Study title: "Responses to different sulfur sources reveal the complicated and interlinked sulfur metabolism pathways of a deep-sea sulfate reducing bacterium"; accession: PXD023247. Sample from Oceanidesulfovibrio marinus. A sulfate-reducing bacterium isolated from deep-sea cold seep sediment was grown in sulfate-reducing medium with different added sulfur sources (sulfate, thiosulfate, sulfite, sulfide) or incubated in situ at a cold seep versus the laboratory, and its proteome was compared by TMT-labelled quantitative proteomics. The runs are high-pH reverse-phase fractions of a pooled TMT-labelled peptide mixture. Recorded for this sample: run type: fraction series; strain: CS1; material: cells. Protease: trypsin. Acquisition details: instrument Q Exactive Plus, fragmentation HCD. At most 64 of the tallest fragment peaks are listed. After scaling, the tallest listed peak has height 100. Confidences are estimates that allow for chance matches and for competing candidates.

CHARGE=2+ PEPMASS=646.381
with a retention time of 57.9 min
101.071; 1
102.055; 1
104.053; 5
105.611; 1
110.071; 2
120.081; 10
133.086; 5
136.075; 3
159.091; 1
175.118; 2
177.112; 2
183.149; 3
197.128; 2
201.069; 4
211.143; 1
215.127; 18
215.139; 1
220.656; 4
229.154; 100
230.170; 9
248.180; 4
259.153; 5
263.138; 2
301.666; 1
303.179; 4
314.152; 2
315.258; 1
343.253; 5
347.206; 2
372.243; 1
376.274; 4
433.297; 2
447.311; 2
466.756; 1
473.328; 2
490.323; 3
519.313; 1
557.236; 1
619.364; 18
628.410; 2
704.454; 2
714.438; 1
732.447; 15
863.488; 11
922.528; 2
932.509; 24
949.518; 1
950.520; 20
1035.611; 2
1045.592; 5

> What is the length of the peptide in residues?
Number of residues: 9.

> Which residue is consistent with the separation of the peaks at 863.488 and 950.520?
The peaks are 87.032 apart, matching serine (S) with residue mass 87.032.

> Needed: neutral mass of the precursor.
Take the m/z, subtract 1.00728, multiply what remains by 2, and you get 1290.747 Da.

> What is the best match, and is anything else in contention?
1. (tmt)-LFEIMSIPL, probability 0.99

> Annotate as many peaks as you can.
E immonium (102.055); M immonium (104.053); F immonium (120.081); y2-H2O (211.143); y2 (229.154); tag ion (230.170); a1 (315.258); b1 (343.253); b2 (490.323); b3 (619.364); a4 (704.454); b4-H2O (714.438); b4 (732.447); b5 (863.488); a6 (922.528); b6-H2O (932.509); b6 (950.520); b7-H2O (1045.592)

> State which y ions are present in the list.
y2.

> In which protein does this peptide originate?
Glycine betaine/L-proline ABC transporter substrate-binding protein ProX (proX, A0A6P1ZF96), residues 288 to 296.

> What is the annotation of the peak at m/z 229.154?
Peak m/z 229.154 -> y2: the last 2 residues (PL), charge 1+.

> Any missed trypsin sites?
No.